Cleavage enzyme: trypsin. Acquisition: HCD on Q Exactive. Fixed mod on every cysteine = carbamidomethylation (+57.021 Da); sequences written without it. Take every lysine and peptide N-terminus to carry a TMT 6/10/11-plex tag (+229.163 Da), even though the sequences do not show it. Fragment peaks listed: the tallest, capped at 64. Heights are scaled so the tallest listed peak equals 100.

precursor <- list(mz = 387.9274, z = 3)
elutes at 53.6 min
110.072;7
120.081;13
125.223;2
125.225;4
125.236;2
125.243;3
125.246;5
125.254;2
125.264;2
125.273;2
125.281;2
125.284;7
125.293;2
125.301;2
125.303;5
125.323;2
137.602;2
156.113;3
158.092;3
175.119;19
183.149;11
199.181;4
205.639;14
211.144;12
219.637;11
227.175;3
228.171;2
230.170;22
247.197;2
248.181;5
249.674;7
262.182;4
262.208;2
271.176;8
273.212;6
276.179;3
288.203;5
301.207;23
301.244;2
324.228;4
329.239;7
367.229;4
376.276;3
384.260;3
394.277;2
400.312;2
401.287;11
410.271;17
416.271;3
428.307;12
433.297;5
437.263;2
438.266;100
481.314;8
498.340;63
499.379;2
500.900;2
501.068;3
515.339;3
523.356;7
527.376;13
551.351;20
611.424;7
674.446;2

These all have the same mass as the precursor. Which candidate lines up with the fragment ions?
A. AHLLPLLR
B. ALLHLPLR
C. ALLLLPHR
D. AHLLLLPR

(A)
b and y ions with a match: 11 for A, 6 for B, 3 for C and 9 for D.

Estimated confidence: 99%
Fragment annotation:
175.119: y1
288.203: y2
401.287: y3
498.340: y4
249.674: y4++
611.424: y5
301.207: b1
438.266: b2
219.637: b2++
551.351: b3
276.179: b3++
158.092: y1-NH3
271.176: y2-NH3
384.260: y3-NH3
481.314: y4-NH3
273.212: a1
410.271: a2
523.356: a3
183.149: internal LP-CO
199.181: internal LL-CO
211.144: internal LP
227.175: internal LL
324.228: internal LLP
110.072: imm. H
230.170: cleaved tag